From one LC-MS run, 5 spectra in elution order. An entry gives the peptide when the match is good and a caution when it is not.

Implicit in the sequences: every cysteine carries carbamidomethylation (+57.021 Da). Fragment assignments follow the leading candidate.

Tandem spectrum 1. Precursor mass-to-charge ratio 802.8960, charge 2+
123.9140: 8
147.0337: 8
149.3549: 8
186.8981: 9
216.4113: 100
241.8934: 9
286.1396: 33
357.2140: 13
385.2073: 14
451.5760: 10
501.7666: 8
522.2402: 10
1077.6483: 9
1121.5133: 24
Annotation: 286.1396 [b3], 1121.5133 [y12], 385.2073 [b4], 357.2140 [a4]
Call: IGDVVGSSGANQQTSGK
Match confidence: 60%
Other candidates: anything else (prob. 40%)

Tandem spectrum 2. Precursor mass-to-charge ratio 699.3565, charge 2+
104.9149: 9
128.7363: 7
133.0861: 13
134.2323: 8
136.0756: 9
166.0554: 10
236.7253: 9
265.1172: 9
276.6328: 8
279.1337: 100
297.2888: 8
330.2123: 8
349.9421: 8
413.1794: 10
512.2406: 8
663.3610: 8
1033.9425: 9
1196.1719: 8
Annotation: no ion series assigned
Call: no peptide assigned

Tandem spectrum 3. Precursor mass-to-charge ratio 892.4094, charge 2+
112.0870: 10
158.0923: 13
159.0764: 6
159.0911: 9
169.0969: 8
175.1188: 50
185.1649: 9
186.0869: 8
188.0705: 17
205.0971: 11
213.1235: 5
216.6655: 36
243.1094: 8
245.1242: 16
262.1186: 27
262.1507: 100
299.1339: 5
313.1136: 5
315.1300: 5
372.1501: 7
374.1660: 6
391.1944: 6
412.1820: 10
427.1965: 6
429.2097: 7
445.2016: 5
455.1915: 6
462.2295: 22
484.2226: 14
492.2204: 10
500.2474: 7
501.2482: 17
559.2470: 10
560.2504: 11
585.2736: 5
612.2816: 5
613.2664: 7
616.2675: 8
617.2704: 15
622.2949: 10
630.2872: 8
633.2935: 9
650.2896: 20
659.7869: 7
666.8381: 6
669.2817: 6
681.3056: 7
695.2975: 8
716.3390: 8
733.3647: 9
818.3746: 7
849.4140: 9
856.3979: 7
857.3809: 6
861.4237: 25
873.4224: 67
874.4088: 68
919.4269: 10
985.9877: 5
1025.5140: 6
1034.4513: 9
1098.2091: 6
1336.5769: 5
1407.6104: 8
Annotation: no ion series assigned
Call: no confident match

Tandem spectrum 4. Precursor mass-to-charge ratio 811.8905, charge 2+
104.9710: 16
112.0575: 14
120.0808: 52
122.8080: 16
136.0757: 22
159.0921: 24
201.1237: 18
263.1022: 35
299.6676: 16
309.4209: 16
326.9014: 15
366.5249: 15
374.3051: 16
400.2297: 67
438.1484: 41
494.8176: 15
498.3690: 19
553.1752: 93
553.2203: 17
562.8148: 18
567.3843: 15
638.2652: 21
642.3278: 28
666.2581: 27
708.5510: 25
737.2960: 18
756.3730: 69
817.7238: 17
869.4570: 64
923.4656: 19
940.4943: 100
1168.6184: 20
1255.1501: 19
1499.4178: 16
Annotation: 940.4943 [y9], 756.3730 [y7], 400.2297 [y4], 869.4570 [y8], 120.0808 [immonium F], 263.1022 [internal-FD], 642.3278 [y6], 923.4656 [y9-NH3]
Call: CFFDIAINNQPAGR
Match confidence: 90%
Other candidates: -
Protein match: Peptidyl-prolyl cis-trans isomerase G (Ppig, A2AR02)
Order taken from the database: C1-I5, N9-Q10, P11-R14

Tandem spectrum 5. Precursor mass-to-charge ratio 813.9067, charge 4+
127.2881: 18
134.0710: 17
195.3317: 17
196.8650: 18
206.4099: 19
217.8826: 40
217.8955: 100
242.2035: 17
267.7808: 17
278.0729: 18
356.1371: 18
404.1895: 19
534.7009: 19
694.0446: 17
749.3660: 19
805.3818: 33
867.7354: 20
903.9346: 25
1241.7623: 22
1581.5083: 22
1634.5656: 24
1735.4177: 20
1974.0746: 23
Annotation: no ion series assigned
Call: no confident match

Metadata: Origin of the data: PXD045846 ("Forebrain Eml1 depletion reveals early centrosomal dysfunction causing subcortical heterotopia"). Origin (species): Mus musculus. The study maps the proximity interactome of EML1, a gene linked to subcortical heterotopia, and how it changes with the heterotopia-associated T243A mutation. Neuro2A cells expressing BioID-tagged wild-type EML1 or EML1 T243A, or untransfected control cells, were labelled with biotin, and biotinylated proteins were enriched on streptavidin and identified by LC-MS/MS in three independent sets. Neuro2A cells transfected with BioID constructs, biotin (0.05 mM) overnight, lysis, streptavidin bead enrichment, on-bead reduction, alkylation and trypsin digestion, C18 StageTip cleanup, LC-MS/MS on Q Exactive. The protease used was trypsin. Spectra from Q Exactive, fragmentation method HCD.